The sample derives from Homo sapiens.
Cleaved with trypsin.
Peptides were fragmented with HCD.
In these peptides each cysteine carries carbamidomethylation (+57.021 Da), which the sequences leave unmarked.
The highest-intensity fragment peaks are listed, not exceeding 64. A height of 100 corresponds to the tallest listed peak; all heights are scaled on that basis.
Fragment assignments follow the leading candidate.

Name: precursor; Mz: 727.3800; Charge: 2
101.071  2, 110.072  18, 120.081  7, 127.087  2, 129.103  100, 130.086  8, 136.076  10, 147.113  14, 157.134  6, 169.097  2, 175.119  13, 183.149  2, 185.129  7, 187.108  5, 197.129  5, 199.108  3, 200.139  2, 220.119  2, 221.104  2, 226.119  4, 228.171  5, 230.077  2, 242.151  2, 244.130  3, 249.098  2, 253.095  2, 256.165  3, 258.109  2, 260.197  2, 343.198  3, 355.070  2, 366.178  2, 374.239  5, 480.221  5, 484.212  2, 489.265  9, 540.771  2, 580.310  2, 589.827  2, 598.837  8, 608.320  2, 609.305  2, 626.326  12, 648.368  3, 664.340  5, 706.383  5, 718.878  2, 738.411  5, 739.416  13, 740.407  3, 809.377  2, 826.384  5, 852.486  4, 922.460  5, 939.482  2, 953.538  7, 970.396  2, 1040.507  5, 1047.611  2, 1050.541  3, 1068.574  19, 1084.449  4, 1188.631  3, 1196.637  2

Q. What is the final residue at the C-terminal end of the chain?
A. Lysine [K].

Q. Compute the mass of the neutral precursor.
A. Result 1452.745 Da; calc: (m/z − 1.00728) × 2.

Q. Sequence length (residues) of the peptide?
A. Residue count: 12.

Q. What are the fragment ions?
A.
- Imm-H, 110.072
- y1-H2O, 129.103
- y1-NH3, 130.086
- y1, 147.113
- b2, 258.109
- y2, 260.197
- int. VKD, 343.198
- int. LHD, 366.178
- y3, 374.239
- int. LHDN, 480.221
- b4-NH3, 484.212
- y4, 489.265
- b9++, 540.771
- y10-H2O++, 589.827
- y10++, 598.837
- y5-H2O, 608.320
- y5-NH3, 609.305
- y5, 626.326
- y11++, 648.368
- precursor-NH3++, 718.878
- y6, 739.416
- y7, 852.486
- y8, 953.538
- y9-H2O, 1050.541
- y9, 1068.574

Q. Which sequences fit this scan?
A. [+43.0058]-DVKDTILHDNLK, fairly high, 90%

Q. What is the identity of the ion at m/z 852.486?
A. The peak at m/z 852.486 comes from y7, that is, the last 7 residues (ILHDNLK), charge 1+.